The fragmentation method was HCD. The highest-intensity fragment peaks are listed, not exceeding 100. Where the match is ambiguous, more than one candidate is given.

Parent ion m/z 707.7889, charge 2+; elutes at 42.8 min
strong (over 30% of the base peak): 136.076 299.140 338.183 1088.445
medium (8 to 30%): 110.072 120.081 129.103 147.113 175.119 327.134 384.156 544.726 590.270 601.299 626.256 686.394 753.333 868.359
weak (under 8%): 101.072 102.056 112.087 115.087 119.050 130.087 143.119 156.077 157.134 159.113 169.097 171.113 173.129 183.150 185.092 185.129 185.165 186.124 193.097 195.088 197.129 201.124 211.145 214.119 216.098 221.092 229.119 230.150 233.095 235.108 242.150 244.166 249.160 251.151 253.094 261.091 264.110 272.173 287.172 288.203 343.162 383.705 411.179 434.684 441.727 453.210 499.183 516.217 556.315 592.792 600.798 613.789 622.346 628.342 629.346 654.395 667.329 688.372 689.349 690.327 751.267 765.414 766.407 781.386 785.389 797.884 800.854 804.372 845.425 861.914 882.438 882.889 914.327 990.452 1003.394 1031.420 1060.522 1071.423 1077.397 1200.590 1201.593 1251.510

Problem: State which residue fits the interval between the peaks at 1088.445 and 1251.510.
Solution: The two peaks differ by 163.065; this matches tyrosine (Y), residue mass 163.063.

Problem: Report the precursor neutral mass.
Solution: It comes to 1413.563 Da, via (m/z − 1.00728) × 2.

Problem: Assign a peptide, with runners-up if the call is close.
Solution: YYGYDYHN[+0.9840]YR (confidence 99%)

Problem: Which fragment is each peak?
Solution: 175.119 = y1; 338.183 = y2; 453.210 = y3; 590.270 = y4; 753.333 = y5; 868.359 = y6; 434.684 = y6²⁺; 1031.420 = y7; 516.217 = y7²⁺; 1088.445 = y8; 544.726 = y8²⁺; 1251.510 = y9; 626.256 = y9²⁺; 327.134 = b2; 384.156 = b3; 1077.397 = b8; 1071.423 = y8-NH3; 299.140 = a2; 193.097 = YG-CO internal; 221.092 = YG internal; 253.094 = HN[+0.9840] internal; 499.183 = YGYD internal; 110.072 = immonium H; 112.087 = immonium R-NH3; 136.076 = immonium Y

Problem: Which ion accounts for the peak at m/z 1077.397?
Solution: The peak at m/z 1077.397 comes from b8, that is, the first 8 residues (YYGYDYHN), charge 1+.

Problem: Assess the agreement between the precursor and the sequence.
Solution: We calculate m/z 707.7886, so the error is +0.5 ppm.

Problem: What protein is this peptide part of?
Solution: Heterogeneous nuclear ribonucleoprotein Q (SYNCRIP, O60506), residues 469 to 478.

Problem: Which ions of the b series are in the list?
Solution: b2, b3 and b8.